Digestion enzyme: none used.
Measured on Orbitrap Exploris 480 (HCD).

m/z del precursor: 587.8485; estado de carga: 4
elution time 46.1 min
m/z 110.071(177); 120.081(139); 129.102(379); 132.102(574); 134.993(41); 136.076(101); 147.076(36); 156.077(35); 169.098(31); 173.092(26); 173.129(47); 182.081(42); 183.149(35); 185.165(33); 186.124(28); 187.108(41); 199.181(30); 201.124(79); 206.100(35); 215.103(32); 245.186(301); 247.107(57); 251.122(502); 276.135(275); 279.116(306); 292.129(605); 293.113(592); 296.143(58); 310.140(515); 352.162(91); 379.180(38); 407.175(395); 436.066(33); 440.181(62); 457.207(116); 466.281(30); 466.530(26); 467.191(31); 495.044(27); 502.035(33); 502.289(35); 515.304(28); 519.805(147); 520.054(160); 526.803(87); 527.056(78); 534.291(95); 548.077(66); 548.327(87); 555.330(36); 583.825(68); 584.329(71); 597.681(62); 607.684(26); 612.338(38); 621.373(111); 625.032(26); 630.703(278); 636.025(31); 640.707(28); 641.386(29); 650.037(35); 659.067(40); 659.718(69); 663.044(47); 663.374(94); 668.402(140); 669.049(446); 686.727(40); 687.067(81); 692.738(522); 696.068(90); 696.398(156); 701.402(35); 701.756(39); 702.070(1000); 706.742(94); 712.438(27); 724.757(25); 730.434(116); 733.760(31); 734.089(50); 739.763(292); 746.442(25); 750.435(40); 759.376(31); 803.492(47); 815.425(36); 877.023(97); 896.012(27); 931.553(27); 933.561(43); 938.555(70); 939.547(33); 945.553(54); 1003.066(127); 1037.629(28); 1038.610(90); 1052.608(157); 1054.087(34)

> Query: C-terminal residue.
Leucine or isoleucine (L/I)

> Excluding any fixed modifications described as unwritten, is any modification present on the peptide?
No, none.

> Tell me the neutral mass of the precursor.
2347.365 Da, where the mass equals 4 times (m/z − 1.00728).

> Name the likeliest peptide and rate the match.
VDHFNRIGKVGNQKRVVGVLL (99%)

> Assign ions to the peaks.
110.071 immonium H, 120.081 immonium F, 132.102 y1, 187.108 a2, 215.103 b2, 245.186 y2, 352.162 b3, 534.291 b9^2, 583.825 b10^2, 584.329 b10^2 isotope, 612.338 b11^2, 650.037 b17^3, 669.049 b18^3, 702.070 b19^3, 739.763 b20^3, 750.435 y20^3, 1003.066 b18^2, 1052.608 b19^2

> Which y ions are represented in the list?
y1, y2 and y20.

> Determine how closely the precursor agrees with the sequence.
Theoretical m/z 587.8473; mass error +2.1 ppm.

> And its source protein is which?
26S proteasome non-ATPase regulatory subunit 7 (PSMD7, P51665, Homo sapiens), residues 20 to 40.